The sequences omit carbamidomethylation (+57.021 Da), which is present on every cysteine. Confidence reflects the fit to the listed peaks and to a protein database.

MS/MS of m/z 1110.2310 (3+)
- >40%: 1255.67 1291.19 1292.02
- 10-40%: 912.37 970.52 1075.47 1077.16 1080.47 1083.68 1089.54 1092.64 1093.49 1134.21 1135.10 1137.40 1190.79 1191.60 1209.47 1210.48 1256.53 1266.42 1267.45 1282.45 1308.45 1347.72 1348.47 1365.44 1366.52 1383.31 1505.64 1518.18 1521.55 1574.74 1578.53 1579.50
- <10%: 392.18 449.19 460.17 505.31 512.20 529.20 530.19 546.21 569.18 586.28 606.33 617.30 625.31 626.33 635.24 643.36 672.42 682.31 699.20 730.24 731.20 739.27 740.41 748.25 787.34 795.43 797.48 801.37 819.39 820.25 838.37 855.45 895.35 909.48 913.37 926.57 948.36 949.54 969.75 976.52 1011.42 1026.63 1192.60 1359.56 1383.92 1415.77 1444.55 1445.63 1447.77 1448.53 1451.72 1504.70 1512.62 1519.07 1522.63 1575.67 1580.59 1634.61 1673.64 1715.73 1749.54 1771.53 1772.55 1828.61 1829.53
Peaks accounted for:
606.33	y10++
617.30	b6-H2O
635.24	b6
672.42	y11++
682.31	y5
748.25	b7
795.43	y6
797.48	y13++
801.37	b8-H2O
819.39	b8
912.37	b17++
926.57	y15++
948.36	b9
1026.63	y17++
1077.16	y18++
1191.60	y20++
1255.67	y21++
1291.19	y22++
1347.72	y23++
1383.31	y24++
1447.77	y25++
1505.64	y26++
1518.18	b27++
1574.74	b28++
Call: TAFDEAIAELDTLSEESYK(+4)DSTLIM(ox)QLLR(+6)
Est. probability: 0.99
Mods: a SILAC label on K19, oxidation on M25 and a heavy SILAC label on R29
Chemical formula: C138[13C]6H228[2H]4N34O53S
Bond coverage: 18 of 28
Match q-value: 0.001
Order not fixed by the main ion series: T1-F3, L10-D11, L13-S14, D20-L23, M25-L27

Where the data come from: Species sampled: Homo sapiens. Experimental condition: strain: 293T; material: cell lysate; extract: streptavidin affinity purification. Protease used: trypsin. The data come from LTQ Orbitrap Velos. Fragment masses are of low resolution, good to about 0.5 m/z.